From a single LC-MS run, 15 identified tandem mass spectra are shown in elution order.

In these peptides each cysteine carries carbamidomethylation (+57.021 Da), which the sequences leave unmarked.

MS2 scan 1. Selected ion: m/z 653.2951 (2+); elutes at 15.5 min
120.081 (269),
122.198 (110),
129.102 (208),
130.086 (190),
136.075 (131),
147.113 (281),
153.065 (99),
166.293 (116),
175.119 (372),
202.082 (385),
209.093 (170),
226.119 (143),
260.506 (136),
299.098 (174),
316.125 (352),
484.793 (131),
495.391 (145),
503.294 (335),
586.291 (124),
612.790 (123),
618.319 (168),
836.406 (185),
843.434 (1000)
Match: SNNM[+15.9949]PQDTINR [very strong]
PTMs: oxidation on M4 | Precursor error: -1.7 ppm | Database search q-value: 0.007
Peak assignments: y1 = 175.12 | b2 = 202.08 | PQ internal = 226.12 | b3-NH3 = 299.10 | b3 = 316.13 | y4 = 503.29 | y5 = 618.32 | y7 = 843.43

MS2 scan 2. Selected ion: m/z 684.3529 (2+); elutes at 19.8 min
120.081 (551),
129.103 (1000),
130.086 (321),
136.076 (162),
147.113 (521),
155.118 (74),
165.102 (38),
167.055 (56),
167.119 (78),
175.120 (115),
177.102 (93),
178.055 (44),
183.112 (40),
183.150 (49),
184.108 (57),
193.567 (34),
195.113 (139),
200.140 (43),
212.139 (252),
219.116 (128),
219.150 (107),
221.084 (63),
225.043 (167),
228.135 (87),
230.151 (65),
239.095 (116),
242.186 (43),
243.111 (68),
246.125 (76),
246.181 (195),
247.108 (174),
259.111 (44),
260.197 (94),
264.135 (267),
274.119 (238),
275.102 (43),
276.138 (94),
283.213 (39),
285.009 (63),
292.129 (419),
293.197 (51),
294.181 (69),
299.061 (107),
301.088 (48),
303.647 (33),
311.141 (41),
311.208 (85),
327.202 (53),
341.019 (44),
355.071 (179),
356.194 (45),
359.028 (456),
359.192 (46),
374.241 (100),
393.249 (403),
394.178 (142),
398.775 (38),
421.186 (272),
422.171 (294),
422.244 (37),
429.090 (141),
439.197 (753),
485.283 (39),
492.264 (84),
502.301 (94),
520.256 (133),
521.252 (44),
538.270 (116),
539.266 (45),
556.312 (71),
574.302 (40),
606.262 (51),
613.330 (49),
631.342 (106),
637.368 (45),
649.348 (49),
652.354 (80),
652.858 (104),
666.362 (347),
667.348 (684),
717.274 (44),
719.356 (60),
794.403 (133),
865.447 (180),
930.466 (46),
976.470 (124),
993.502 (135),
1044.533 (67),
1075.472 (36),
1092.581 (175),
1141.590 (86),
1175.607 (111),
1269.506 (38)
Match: KM[+15.9949]VQAYEQNLK [very strong]
PTMs: oxidation on M2 | Precursor error: -0.2 ppm | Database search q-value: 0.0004
Peak assignments: y1-H2O = 129.10 | y1-NH3 = 130.09 | imm(Y) = 136.08 | y1 = 147.11 | b2-CH4SO = 212.14 | y2-H2O = 242.19 | b2-NH3 = 259.11 | y2 = 260.20 | b2 = 276.14 | b3-CH4SO = 311.21 | y3 = 374.24 | y4 = 502.30 | y9-NH3++ = 538.27 | b5 = 574.30 | y5-H2O = 613.33 | y5 = 631.34 | p-CH4SO++ = 652.35 | p-CH4SO++ iso1 = 652.86 | b6-H2O = 719.36 | y6 = 794.40 | y7 = 865.45 | b8-CH4SO = 930.47 | y8 = 993.50 | y9 = 1092.58 | y10-CH4SO = 1175.61

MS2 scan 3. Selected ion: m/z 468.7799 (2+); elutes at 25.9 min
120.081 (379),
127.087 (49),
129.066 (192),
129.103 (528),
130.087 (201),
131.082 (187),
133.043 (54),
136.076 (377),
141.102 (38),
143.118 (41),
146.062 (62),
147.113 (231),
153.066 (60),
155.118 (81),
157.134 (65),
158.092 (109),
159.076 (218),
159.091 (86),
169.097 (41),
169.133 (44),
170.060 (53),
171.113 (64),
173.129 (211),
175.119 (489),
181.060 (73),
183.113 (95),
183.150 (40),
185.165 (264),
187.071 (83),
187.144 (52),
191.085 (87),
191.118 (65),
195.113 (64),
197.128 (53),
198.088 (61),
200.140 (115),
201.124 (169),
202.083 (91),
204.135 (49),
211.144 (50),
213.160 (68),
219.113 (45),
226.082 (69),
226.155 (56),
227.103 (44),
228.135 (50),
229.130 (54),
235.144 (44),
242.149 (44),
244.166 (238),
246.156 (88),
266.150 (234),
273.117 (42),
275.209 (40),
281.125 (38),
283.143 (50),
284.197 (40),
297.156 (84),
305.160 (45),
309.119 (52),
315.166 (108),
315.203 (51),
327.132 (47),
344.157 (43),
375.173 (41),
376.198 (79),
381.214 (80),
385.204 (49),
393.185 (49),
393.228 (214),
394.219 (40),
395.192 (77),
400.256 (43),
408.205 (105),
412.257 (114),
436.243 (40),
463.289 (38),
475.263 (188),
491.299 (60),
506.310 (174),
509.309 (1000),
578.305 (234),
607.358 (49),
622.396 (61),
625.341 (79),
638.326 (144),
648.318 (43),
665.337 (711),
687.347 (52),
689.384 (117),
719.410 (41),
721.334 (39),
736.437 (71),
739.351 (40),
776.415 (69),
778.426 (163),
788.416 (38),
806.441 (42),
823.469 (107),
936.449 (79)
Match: LSNIPPAPK [very strong]
PTMs: none | Precursor error: +1.3 ppm | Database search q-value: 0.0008
Peak assignments: y1-H2O = 129.10 | y1-NH3 = 130.09 | y1 = 147.11 | a2 = 173.13 | b2-H2O = 183.11 | b2 = 201.12 | y2-H2O = 226.16 | y2 = 244.17 | PPA internal = 266.15 | b3-H2O = 297.16 | b3 = 315.17 | y3 = 315.20 | y4 = 412.26 | y5 = 509.31 | y6 = 622.40 | y7-NH3 = 719.41 | y7 = 736.44 | y8-NH3 = 806.44 | y8 = 823.47

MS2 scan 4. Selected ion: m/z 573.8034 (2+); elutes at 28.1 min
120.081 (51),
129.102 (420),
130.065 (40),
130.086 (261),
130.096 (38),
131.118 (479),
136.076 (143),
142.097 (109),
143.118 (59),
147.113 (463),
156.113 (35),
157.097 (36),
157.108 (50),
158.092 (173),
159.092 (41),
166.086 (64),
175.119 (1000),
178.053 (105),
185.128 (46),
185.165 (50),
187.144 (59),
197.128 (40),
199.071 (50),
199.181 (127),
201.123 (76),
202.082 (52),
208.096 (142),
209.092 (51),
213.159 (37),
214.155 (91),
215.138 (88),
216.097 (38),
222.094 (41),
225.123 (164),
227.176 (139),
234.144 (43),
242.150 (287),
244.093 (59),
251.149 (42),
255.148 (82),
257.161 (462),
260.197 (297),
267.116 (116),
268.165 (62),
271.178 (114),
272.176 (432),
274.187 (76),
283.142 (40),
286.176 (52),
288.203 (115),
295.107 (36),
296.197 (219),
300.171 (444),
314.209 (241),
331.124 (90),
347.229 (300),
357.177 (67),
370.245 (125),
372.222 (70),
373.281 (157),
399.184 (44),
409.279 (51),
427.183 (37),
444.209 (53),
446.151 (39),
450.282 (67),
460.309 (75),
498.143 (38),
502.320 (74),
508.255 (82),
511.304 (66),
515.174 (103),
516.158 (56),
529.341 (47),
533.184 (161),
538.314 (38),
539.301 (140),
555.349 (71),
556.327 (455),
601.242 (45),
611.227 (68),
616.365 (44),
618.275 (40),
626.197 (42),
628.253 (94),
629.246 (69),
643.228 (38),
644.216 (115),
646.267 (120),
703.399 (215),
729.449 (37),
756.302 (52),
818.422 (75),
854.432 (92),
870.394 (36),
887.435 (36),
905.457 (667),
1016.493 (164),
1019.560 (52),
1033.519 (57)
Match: IQSDSNELIK [very strong]
PTMs: none | Precursor error: -0.5 ppm | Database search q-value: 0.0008
Peak assignments: y1-H2O = 129.10 | y1-NH3 = 130.09 | y1 = 147.11 | a2 = 214.16 | b2-NH3 = 225.12 | b2 = 242.15 | y2 = 260.20 | y5-NH3++ = 300.17 | QSD internal = 331.12 | NEL internal = 357.18 | y3 = 373.28 | b4-NH3 = 427.18 | b4 = 444.21 | DSNE internal = 446.15 | y4 = 502.32 | y9-H2O++ = 508.26 | y5 = 616.37 | b6-NH3 = 628.25 | y6 = 703.40 | y7 = 818.42 | y8 = 905.46 | y9-NH3 = 1016.49 | y9 = 1033.52

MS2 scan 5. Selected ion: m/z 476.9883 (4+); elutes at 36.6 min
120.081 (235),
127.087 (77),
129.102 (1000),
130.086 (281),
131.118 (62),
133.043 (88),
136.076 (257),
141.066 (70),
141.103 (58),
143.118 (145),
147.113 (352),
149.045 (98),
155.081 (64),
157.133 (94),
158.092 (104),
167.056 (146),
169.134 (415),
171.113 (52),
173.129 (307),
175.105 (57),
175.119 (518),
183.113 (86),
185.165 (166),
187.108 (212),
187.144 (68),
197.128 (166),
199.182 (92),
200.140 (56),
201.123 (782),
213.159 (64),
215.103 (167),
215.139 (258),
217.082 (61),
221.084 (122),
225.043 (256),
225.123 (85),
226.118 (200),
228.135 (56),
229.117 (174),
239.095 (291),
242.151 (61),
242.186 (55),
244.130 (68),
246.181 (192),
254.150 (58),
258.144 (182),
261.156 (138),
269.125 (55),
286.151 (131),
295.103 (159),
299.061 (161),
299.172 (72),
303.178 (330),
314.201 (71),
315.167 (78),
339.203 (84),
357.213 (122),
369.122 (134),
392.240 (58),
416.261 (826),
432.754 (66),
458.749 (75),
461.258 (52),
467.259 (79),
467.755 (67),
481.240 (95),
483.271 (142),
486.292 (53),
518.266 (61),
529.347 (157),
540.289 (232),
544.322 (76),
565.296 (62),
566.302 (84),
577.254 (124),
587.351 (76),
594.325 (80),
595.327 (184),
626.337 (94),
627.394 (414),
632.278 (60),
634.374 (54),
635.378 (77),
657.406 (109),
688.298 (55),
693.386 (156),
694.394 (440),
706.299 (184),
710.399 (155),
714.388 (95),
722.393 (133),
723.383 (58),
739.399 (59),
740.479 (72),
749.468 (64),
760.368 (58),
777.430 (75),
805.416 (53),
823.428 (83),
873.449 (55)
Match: LKDKCDICNNDIIQR [very strong]
PTMs: only the fixed ones | Precursor error: -0.2 ppm | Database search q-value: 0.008
Peak assignments: imm(C(cam)) = 133.04 | y1-NH3 = 158.09 | y1 = 175.12 | b2 = 242.19 | y2-NH3 = 286.15 | y2 = 303.18 | b3-H2O = 339.20 | b3 = 357.21 | y3 = 416.26 | y4 = 529.35 | b6 = 760.37 | b7 = 873.45

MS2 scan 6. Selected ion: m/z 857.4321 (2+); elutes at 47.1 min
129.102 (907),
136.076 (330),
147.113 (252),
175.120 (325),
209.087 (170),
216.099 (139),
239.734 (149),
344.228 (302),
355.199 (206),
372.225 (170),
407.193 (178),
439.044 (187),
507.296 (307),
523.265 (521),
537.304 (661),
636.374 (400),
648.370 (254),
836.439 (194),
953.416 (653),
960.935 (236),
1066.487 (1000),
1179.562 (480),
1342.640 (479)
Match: KSGVYILNNSDAYNR [strong]
PTMs: none | Precursor error: +0.8 ppm | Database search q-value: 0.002
Peak assignments: imm(Y) = 136.08 | y1 = 175.12 | a4 = 344.23 | b4-NH3 = 355.20 | b4 = 372.23 | SGVY internal = 407.19 | y4 = 523.27 | b6 = 648.37 | y8 = 953.42 | y9 = 1066.49 | y10 = 1179.56 | y11 = 1342.64

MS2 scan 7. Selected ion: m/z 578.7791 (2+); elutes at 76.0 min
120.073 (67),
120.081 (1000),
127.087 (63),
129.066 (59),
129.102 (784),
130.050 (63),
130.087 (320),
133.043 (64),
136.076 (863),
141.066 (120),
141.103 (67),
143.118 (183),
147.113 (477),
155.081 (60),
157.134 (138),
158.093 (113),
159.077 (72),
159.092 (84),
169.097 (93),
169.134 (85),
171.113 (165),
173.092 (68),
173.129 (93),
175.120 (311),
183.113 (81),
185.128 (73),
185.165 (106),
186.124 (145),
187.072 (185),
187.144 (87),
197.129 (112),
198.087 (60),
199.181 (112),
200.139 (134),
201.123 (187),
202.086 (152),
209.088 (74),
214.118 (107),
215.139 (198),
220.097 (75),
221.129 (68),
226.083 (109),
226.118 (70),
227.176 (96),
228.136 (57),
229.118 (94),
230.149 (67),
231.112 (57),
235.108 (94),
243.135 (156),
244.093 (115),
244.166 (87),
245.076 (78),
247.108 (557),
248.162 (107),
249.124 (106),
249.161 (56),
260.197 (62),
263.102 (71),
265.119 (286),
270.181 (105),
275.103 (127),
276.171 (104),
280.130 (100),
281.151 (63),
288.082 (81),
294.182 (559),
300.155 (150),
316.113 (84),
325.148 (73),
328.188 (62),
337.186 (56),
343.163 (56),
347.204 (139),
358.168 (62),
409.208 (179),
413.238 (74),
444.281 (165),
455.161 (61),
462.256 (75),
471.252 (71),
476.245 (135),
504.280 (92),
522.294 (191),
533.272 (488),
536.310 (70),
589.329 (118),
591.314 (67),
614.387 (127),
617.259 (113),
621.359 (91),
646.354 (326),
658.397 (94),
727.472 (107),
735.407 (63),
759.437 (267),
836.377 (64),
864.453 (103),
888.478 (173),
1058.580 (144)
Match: EYENVLDFK [very strong]
PTMs: none | Precursor error: -1.0 ppm | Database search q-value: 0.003
Peak assignments: imm(F) = 120.08 | y1-H2O = 129.10 | y1-NH3 = 130.09 | imm(Y) = 136.08 | y1 = 147.11 | a2 = 265.12 | b2-H2O = 275.10 | y2-H2O = 276.17 | y2 = 294.18 | VLD internal = 328.19 | ENV internal = 343.16 | y3 = 409.21 | y4-H2O = 504.28 | y4 = 522.29 | b5-H2O = 617.26 | y5 = 621.36 | y6 = 735.41 | y7 = 864.45

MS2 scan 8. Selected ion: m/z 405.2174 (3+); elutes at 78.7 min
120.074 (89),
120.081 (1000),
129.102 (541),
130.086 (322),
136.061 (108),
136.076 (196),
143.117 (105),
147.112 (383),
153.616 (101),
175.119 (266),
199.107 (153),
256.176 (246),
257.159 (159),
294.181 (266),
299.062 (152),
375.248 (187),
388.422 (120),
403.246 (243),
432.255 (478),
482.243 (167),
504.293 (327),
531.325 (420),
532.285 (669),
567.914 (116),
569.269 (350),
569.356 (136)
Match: RVFELSGMFK [very strong]
PTMs: none | Precursor error: -1.8 ppm | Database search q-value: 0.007
Peak assignments: b2-NH3++ = 120.08 | y1-H2O = 129.10 | y1-NH3 = 130.09 | y1 = 147.11 | b2 = 256.18 | y2 = 294.18 | a3 = 375.25 | b3 = 403.25 | y4 = 482.24 | a4 = 504.29 | b4 = 532.29 | y5 = 569.27

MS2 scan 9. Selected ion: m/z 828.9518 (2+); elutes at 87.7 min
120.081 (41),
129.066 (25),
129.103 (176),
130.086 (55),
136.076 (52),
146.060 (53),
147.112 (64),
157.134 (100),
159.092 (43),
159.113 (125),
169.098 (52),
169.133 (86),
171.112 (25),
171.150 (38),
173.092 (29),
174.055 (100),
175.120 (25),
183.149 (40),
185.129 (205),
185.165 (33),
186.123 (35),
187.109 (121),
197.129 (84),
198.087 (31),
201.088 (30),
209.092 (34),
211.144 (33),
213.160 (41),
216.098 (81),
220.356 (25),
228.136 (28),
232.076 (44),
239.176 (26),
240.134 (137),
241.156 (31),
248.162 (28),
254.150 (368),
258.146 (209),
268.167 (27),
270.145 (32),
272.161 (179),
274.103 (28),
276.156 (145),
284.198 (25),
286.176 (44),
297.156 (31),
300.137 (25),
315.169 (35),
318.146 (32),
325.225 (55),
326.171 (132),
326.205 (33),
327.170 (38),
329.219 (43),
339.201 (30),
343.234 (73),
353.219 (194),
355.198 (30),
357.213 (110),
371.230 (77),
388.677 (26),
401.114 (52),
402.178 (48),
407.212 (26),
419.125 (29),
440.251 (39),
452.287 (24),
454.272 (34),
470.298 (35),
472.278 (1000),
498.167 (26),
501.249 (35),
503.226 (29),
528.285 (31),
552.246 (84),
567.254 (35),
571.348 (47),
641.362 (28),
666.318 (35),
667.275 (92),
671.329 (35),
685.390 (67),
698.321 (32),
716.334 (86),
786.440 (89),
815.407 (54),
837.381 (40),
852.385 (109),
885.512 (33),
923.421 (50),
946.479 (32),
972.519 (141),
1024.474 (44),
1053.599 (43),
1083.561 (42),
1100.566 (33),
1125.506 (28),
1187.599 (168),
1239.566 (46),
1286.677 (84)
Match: IASVVSQWTNVPVEK [very strong]
PTMs: none | Precursor error: +0.5 ppm | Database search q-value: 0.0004
Peak assignments: y1-H2O = 129.10 | y1-NH3 = 130.09 | y1 = 147.11 | a2 = 157.13 | imm(W) = 159.09 | SV-CO internal = 159.11 | SV-H2O internal = 169.10 | VP-CO internal = 169.13 | b2 = 185.13 | SV internal = 187.11 | VP internal = 197.13 | SQ-H2O internal = 198.09 | SQ internal = 216.10 | b3-H2O = 254.15 | y2-H2O = 258.15 | SVV-H2O internal = 268.17 | b3 = 272.16 | y2 = 276.16 | SVV internal = 286.18 | VSQ-H2O internal = 297.16 | VSQ internal = 315.17 | PVE internal = 326.17 | a4 = 343.23 | b4-H2O = 353.22 | y3-H2O = 357.21 | b4 = 371.23 | SQW internal = 402.18 | b5-H2O = 452.29 | y4-H2O = 454.27 | b5 = 470.30 | y4 = 472.28 | VSQW internal = 501.25 | SQWT internal = 503.23 | y5 = 571.35 | b7 = 685.39 | y7 = 786.44 | b9 = 972.52 | y9-NH3 = 1083.56 | y9 = 1100.57 | y10 = 1187.60 | y11 = 1286.68

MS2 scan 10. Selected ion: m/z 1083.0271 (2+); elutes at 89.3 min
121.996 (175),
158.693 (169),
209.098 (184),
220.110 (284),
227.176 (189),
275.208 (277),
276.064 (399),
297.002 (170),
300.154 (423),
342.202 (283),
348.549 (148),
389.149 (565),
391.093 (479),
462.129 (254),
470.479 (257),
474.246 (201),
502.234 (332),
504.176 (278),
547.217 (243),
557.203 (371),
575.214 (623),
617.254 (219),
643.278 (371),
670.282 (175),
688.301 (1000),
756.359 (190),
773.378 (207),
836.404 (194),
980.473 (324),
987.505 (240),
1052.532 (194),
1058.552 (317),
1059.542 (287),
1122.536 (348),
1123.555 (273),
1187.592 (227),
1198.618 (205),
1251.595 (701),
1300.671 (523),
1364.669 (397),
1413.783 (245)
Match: LADCDLIIEAASEDM[+15.9949]NIKK [strong]
PTMs: oxidation on M15 | Precursor error: +0.2 ppm | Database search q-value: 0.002
Peak assignments: y2 = 275.21 | b3 = 300.15 | DLI internal = 342.20 | CDL internal = 389.15 | DCD internal = 391.09 | ADCD internal = 462.13 | CDLI internal = 502.23 | DCDL internal = 504.18 | a5 = 547.22 | b5-H2O = 557.20 | b5 = 575.21 | b6-H2O = 670.28 | b6 = 688.30 | y8 = 980.47 | y9-CH4SO = 987.51 | y10-CH4SO = 1058.55 | y10 = 1122.54 | y11-CH4SO = 1187.59 | y11 = 1251.60 | y12-CH4SO = 1300.67 | y12 = 1364.67

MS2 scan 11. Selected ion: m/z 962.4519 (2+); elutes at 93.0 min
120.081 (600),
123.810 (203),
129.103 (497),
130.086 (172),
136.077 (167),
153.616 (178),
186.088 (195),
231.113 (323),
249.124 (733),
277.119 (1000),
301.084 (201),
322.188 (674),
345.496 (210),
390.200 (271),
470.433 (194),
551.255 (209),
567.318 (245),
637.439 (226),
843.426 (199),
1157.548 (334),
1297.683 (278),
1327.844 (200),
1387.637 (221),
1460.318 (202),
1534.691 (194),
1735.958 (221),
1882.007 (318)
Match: EFIFTEGEQEFYKEK [strong]
PTMs: none | Precursor error: -2.4 ppm | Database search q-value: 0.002
Peak assignments: imm(F) = 120.08 | y1-H2O = 129.10 | y1-NH3 = 130.09 | imm(Y) = 136.08 | a2 = 249.12 | b2 = 277.12 | b3 = 390.20 | y4 = 567.32 | y6 = 843.43 | y9 = 1157.55 | y11 = 1387.64 | y12 = 1534.69

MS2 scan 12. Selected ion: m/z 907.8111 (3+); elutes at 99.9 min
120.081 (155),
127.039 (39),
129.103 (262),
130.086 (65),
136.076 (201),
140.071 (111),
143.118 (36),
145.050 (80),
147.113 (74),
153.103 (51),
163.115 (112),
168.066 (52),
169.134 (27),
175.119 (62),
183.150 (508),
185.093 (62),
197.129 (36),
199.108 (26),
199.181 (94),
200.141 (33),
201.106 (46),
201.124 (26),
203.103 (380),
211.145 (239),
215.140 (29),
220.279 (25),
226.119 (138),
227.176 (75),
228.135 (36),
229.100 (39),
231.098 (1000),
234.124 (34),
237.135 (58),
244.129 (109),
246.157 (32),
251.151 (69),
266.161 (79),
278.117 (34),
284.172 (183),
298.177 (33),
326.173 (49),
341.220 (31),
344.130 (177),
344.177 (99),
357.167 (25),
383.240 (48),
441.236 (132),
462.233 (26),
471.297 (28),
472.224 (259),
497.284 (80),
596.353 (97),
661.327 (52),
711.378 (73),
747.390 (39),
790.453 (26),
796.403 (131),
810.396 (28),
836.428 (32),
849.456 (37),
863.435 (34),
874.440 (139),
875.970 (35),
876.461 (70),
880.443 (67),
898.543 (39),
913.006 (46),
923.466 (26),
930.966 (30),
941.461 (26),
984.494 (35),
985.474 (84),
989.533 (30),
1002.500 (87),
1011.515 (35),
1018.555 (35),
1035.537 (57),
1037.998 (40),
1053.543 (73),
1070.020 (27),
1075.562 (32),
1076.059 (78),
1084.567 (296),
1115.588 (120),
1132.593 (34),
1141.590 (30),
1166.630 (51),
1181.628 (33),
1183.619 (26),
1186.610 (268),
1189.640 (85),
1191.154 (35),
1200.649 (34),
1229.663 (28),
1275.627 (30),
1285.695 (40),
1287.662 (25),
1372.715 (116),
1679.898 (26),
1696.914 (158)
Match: TEIPIPMDKPQVGSILQYDVNVHK [very strong]
PTMs: none | Precursor error: -3.4 ppm | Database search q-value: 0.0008
Peak assignments: y1-H2O = 129.10 | y1-NH3 = 130.09 | imm(Y) = 136.08 | y1 = 147.11 | IP-CO internal = 183.15 | IL-CO internal = 199.18 | QV-CO internal = 200.14 | PM-CO internal = 201.11 | SI internal = 201.12 | a2 = 203.10 | IP internal = 211.15 | PQ internal = 226.12 | IL internal = 227.18 | QV internal = 228.14 | PM internal = 229.10 | b2 = 231.10 | VH internal = 237.14 | DK internal = 244.13 | y2-H2O = 266.16 | y2 = 284.17 | b3-H2O = 326.17 | PMD internal = 344.13 | b3 = 344.18 | y3 = 383.24 | b4 = 441.24 | PMDK internal = 472.22 | y4 = 497.28 | y5 = 596.35 | y6 = 711.38 | b14++ = 747.39 | y7 = 874.44 | y16++ = 913.01 | y8-H2O = 984.49 | y8-NH3 = 985.47 | y8 = 1002.50 | y19-H2O++ = 1075.56 | y19-NH3++ = 1076.06 | y19++ = 1084.57 | y9 = 1115.59 | y20-NH3++ = 1132.59 | y21++ = 1189.64 | y12 = 1372.72 | y15-NH3 = 1679.90 | y15 = 1696.91

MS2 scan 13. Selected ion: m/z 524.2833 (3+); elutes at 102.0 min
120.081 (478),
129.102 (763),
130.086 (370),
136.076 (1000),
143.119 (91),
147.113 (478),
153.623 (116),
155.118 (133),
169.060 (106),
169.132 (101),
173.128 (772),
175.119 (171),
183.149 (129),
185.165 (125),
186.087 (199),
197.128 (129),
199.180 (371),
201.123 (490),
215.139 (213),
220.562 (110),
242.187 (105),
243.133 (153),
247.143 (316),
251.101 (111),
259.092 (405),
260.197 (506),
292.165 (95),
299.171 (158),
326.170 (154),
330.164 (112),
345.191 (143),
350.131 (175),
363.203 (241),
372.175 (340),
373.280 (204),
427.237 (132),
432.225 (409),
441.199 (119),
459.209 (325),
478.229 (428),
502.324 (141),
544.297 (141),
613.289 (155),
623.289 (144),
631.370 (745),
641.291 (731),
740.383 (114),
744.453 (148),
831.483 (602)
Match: KYADYVSLEELLK [very strong]
PTMs: none | Precursor error: -0.6 ppm | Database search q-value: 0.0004
Peak assignments: y1-H2O = 129.10 | y1-NH3 = 130.09 | imm(Y) = 136.08 | y1 = 147.11 | SL-CO internal = 173.13 | SL internal = 201.12 | LE-CO internal = 215.14 | y2-H2O = 242.19 | LE internal = 243.13 | EE internal = 259.09 | y2 = 260.20 | b2 = 292.17 | SLE internal = 330.16 | b3-H2O = 345.19 | b3 = 363.20 | LEE internal = 372.18 | y3 = 373.28 | SLEE internal = 459.21 | b4 = 478.23 | y4 = 502.32 | b5-H2O = 623.29 | y5 = 631.37 | b5 = 641.29 | y6 = 744.45 | y7 = 831.48

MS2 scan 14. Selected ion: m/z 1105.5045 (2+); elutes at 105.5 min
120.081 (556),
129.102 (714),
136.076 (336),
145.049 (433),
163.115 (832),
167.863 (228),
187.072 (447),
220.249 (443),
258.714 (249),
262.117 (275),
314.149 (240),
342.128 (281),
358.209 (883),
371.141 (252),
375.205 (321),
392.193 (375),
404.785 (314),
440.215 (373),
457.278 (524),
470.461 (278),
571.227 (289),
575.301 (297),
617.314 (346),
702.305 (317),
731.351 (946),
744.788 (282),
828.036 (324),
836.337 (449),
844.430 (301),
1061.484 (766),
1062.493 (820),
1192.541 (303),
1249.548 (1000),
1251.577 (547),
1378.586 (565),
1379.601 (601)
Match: GEISANFIEGMGCIGGCVGGPK [strong]
PTMs: only the fixed ones | Precursor error: -1.0 ppm | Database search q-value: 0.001
Peak assignments: imm(F) = 120.08 | y1-H2O = 129.10 | b2 = 187.07 | NF internal = 262.12 | y4 = 358.21 | NFI internal = 375.21 | b5-H2O = 440.22 | y5 = 457.28 | y6 = 617.31 | b7-NH3 = 702.31 | y8 = 731.35 | y9 = 844.43 | y11 = 1061.48 | y11 iso1 = 1062.49 | y12 = 1192.54 | y13 = 1249.55 | y14 = 1378.59 | y14 iso1 = 1379.60

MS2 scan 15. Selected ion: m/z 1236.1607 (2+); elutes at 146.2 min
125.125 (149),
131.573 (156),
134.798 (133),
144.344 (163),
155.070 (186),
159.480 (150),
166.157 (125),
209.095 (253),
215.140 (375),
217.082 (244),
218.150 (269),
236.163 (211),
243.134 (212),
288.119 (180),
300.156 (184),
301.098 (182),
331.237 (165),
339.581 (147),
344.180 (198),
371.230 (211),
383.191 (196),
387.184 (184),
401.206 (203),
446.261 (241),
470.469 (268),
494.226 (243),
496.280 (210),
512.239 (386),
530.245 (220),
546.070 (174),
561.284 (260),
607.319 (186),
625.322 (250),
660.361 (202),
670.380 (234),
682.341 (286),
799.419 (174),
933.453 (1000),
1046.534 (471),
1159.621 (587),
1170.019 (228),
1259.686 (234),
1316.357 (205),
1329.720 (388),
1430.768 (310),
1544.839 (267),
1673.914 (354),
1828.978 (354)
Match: ELADTLGVELTAVLLGSEVDDLAK [very strong]
PTMs: none | Precursor error: +0.6 ppm | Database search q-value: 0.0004
Peak assignments: a2 = 215.14 | DT internal = 217.08 | y2 = 218.15 | b2 = 243.13 | ADT internal = 288.12 | LAD internal = 300.16 | y3 = 331.24 | ELT internal = 344.18 | TLGV internal = 371.23 | DTLG internal = 387.18 | LADT internal = 401.21 | y4 = 446.26 | b5-H2O = 512.24 | b5 = 530.25 | y5 = 561.28 | b6-H2O = 625.32 | y6 = 660.36 | b7-H2O = 682.34 | b8 = 799.42 | y9 = 933.45 | y10 = 1046.53 | y11 = 1159.62 | y13 = 1329.72 | y14 = 1430.77 | y18 = 1828.98

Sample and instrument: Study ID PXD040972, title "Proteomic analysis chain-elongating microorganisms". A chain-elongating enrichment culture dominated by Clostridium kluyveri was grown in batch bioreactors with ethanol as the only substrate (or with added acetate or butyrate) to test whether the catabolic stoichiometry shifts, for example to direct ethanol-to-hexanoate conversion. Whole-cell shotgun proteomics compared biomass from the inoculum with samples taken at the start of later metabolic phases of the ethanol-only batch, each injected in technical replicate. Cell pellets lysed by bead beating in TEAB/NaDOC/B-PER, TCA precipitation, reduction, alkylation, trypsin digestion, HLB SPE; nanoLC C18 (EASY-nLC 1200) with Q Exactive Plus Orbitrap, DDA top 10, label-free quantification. enzyme=trypsin. Spectra were acquired by HCD fragmentation.